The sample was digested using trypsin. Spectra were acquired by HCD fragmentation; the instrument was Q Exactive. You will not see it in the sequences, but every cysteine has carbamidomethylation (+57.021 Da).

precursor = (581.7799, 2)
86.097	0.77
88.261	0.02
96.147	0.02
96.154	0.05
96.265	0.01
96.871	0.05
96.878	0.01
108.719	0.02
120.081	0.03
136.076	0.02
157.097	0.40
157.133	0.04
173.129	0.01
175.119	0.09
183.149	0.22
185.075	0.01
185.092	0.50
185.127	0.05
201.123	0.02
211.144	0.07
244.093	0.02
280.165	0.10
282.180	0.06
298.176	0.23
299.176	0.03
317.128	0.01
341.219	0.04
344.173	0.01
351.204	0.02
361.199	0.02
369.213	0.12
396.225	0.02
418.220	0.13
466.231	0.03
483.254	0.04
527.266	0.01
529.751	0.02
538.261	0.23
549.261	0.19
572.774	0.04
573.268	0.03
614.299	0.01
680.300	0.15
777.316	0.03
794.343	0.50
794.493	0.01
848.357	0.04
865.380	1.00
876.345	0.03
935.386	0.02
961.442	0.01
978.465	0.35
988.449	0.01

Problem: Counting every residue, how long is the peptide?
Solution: Residues: 10.

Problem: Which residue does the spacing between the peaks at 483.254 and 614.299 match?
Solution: That is a gap of 131.045, so it matches methionine (M) (residue mass 131.040).

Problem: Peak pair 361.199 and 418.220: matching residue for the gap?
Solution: The two peaks differ by 57.021; this matches glycine (G), residue mass 57.021.

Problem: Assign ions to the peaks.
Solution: 175.119 y1, 361.199 y2, 418.220 y3, 549.261 y4, 680.300 y5, 794.343 y6, 865.380 y7, 978.465 y8, 538.261 y9 2+, 185.092 b2, 298.176 b3, 369.213 b4, 483.254 b5, 614.299 b6, 344.173 y2-NH3, 777.316 y6-NH3, 848.357 y7-NH3, 961.442 y8-NH3, 529.751 y9-NH3 2+, 280.165 b3-H2O, 351.204 b4-H2O, 466.231 b5-NH3, 157.097 a2, 341.219 a4, 572.774 prec-H2O 2+, 573.268 prec-NH3 2+, 157.133 IA-CO internal, 183.149 PI-CO internal, 185.127 IA internal, 211.144 PI internal, 282.180 PIA internal, 317.128 ANM internal, 396.225 PIAN internal, 527.266 PIANM internal, 86.097 imm. L/I

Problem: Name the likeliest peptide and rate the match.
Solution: {"SPIANMMGWR": "near certain, 99%"}

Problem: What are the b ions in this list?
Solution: b2, b3, b4, b5 and b6.

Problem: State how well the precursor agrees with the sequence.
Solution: Theoretical m/z = 581.7784, thus error = +2.5 ppm.

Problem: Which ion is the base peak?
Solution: The peak at m/z 865.380 belongs to y7, i.e. the last 7 residues (ANMMGWR), charge 1+.